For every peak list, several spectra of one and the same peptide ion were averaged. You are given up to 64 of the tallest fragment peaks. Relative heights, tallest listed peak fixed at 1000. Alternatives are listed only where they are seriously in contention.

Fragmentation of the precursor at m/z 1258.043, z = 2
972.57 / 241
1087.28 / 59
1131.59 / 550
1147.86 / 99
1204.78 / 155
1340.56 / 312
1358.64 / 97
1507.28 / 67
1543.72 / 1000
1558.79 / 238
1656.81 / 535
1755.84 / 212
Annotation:
| m/z | ion |
|---|---|
| 1358.64 | y(11) |
| 1543.72 | y(13) |
| 1656.81 | y(14) |
| 1755.84 | y(15) |
| 972.57 | b(9) |
| 1131.59 | y(10)-H3PO4 |
| 1558.79 | y(14)-H3PO4 |
First choice: EVSDAEEVLGQEGS(ph)MNEEILEK, possible

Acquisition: Sample species: Plasmodium falciparum. Tandem mass spectra were obtained by CID. Fragment m/z values are accurate only to about 0.5.